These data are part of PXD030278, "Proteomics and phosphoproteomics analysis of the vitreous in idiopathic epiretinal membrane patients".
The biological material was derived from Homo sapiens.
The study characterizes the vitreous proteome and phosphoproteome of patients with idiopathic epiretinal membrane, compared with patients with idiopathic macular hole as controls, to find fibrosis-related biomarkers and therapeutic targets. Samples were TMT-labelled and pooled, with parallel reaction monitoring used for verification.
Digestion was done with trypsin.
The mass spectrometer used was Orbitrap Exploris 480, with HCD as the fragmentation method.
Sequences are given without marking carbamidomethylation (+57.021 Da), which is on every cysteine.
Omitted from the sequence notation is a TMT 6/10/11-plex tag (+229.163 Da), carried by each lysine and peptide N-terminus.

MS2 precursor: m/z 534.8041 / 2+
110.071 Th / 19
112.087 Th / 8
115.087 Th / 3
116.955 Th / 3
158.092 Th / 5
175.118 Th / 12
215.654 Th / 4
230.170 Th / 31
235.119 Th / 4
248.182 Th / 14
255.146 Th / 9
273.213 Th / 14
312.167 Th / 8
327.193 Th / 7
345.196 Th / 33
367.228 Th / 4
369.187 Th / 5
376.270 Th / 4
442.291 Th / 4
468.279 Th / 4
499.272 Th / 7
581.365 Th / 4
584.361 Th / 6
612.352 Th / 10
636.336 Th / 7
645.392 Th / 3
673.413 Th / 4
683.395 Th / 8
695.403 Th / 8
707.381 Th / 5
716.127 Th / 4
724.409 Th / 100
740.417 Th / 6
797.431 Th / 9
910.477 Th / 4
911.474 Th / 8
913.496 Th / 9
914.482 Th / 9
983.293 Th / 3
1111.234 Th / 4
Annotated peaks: 724.409 (y8), 345.196 (b1), 230.170 (whole tag), 175.118 (y1), 612.352 (b4), 797.431 (b7), 255.146 (y2-NH3), 683.395 (b5), 112.087 (imm R-NH3), 312.167 (y3-NH3), 499.272 (b3), 740.417 (b6), 584.361 (a4), 369.187 (y4-NH3), 707.381 (y8-NH3), 158.092 (y1-NH3)
Ranking:
#1 DPGLAGGPR (very strong)
PTMs: only the fixed ones
Molecular formula: C43[13C]4H78N13[15N]O14
Calculated monoisotopic mass: 1067.5926 Da
Precursor error: +0.9 ppm
Explained intensity: 63%
Bond coverage: 7 of 8
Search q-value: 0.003
Organism: Homo sapiens
Observed mass: 1067.594 Da
Residues the ladder does not order: P2-G3